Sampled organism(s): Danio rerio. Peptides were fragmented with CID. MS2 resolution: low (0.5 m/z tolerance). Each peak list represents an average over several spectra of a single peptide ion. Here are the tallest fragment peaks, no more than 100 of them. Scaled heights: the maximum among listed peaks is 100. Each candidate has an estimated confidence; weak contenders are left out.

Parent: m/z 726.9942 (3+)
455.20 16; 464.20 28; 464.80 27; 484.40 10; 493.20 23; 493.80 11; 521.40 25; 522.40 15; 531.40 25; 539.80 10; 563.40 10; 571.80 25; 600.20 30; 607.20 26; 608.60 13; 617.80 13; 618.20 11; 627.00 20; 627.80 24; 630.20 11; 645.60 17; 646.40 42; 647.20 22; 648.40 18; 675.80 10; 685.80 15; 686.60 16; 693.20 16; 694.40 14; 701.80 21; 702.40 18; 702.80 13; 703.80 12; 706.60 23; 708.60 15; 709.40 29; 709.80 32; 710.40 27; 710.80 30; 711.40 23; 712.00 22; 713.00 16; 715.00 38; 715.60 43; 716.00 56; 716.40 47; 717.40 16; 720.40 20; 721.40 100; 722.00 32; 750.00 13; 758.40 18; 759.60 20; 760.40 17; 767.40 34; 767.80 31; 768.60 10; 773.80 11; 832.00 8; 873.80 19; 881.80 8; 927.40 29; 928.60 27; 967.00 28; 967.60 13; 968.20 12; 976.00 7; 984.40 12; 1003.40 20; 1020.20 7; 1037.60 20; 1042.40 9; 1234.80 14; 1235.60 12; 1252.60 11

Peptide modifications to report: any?
Yes. What should be reported: oxidation on M7.

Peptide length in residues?
Residues: 21.

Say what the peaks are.
* 521.40 = y10^2
* 531.40 = y4
* 571.80 = y11^2
* 627.00 = b13^2 or y13-H2O^2
* 646.40 = y5
* 721.40 = precursor-H2O^3
* 759.60 = y6
* 767.40 = b16^2
* 881.80 = y17^2 or b18^2
* 927.40 = y8
* 984.40 = y9
* 1037.60 = b10
* 1252.60 = b13

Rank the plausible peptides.
TQTSSQM(ox)EGATGGPALDNQNR
Conf.: confident, 99%

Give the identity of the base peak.
For m/z 721.40, the assignment is precursor-H2O^3: the whole peptide after loss of water.